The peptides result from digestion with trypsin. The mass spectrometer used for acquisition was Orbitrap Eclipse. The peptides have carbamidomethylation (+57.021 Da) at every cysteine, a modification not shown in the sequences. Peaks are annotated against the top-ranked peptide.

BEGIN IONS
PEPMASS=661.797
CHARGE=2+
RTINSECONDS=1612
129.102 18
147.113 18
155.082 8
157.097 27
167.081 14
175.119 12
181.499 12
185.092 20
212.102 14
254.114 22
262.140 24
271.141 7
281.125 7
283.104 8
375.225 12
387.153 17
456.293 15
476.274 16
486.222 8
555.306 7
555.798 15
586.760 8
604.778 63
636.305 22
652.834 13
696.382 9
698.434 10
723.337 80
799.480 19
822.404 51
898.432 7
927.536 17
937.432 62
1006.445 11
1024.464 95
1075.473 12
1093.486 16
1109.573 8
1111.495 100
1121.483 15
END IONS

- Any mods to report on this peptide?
  No modifications to list.

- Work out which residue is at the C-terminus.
  K (lysine).

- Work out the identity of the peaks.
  {"y10": 1111.495, "y9": 1024.464, "y6": 723.337, "y11^2": 604.778, "y8": 937.432, "y7": 822.404, "int. PS-28": 157.097, "y2": 262.140, "y5": 636.305, "int. PS": 185.092, "y1-18": 129.102, "y1": 147.113, "int. PSSD": 387.153, "y10-18": 1093.486, "y4": 476.274, "b3": 212.102, "int. PS-18": 167.081, "y3": 375.225, "y9-18": 1006.445, "int. PSSDV": 486.222, "int. GP": 155.082, "b4-18": 281.125}

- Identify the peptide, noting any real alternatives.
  {"GGPSSDVSCTLDK": "99%"}

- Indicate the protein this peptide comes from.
  AP2 domain transcription factor AP2XII-4 (AP2XII4, A0A125YU40), residues 646 to 658.

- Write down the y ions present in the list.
  y1, y2, y3, y4, y5, y6, y7, y8, y9, y10 and y11.